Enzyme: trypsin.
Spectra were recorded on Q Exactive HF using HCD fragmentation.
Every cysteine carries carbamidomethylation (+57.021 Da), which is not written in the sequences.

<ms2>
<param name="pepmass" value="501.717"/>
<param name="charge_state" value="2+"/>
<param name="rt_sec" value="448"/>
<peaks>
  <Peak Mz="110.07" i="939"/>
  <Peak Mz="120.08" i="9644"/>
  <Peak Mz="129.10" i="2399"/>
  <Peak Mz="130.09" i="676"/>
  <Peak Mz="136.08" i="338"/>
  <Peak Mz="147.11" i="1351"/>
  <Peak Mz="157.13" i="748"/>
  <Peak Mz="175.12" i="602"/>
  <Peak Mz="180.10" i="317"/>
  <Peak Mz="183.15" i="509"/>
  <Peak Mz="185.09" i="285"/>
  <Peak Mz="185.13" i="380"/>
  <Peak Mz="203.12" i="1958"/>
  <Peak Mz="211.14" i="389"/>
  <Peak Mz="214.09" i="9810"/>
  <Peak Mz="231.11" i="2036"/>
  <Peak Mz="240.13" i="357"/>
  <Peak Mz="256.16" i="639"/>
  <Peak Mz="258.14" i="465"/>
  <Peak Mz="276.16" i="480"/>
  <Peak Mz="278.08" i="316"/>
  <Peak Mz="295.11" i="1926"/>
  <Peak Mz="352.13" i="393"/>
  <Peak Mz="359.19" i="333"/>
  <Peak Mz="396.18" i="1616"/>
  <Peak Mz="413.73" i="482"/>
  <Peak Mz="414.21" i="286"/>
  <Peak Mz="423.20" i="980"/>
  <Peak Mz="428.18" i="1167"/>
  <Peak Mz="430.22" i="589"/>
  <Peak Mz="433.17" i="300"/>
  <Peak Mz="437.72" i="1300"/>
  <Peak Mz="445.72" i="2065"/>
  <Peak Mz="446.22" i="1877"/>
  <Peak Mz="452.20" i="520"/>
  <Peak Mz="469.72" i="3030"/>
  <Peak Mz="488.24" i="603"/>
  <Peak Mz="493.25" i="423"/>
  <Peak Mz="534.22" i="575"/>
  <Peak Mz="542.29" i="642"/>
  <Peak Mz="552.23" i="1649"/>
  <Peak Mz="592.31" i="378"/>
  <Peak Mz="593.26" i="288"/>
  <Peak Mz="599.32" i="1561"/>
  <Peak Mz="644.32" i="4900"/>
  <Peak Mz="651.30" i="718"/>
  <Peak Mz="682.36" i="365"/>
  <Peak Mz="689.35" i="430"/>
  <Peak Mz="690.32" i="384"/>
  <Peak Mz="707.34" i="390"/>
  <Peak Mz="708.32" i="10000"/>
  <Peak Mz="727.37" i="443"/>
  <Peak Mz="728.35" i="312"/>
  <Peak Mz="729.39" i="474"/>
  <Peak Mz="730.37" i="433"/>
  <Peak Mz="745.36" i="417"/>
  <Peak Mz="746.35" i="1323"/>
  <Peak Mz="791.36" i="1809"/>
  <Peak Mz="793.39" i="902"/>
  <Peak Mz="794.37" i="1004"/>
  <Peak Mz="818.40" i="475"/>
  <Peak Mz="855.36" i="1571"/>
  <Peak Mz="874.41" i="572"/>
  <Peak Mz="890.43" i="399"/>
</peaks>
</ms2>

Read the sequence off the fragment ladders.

Neutral mass 1001.419 Da (precursor m/z 501.717, 2+).

y-ion ladder, read starting at the C-terminus, from H2O plus a proton (19.018):
y1 147.11: +128.09 = K
y2 276.16: +129.05 = E
y3 423.20: +147.04 = M(+15.99)
y4 552.23: +129.03 = E
y5 651.30: +99.07 = V
y6 708.32: +57.02 = G
y7 855.36: +147.04 = M(+15.99)
What is left from the last y ion to MH+: 147.07 = F

The b-ion series, read from the N-terminus, with a start of 1.007 (one proton):
b2 295.11: +294.10 = possibly F + M(+15.99), or M + Y (order not shown)
b3 352.13: +57.02 = G

It matches FM[+15.9949]GVEM[+15.9949]EK, which is 1001.420 Da by calculation.

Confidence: 99%
Identified fragments: imm F 120.08, y1-H2O+ 129.10, y1-NH3+ 130.09, y1+ 147.11, b2-CH4SO+ 231.11, y2-H2O+ 258.14, y2+ 276.16, b2+ 295.11, b3+ 352.13, y3-CH4SO+ 359.19, y7-CH4SO++ 396.18, y3+ 423.20, y7++ 428.18, int(M[+15.9949]GVE) 433.17, precursor-CH4SO++ 469.72, y4-CH4SO+ 488.24, y4-H2O+ 534.22, y4+ 552.23, y6-CH4SO+ 644.32, y5+ 651.30, y6-H2O+ 690.32, y6+ 708.32, y7-CH4SO+ 791.36, y7+ 855.36
Likely interfering peptide: AAIM[+15.9949]GPPGSGK [z=2] - b3+ 256.16, y6+ 542.29, y7+ 599.32, y8+ 746.35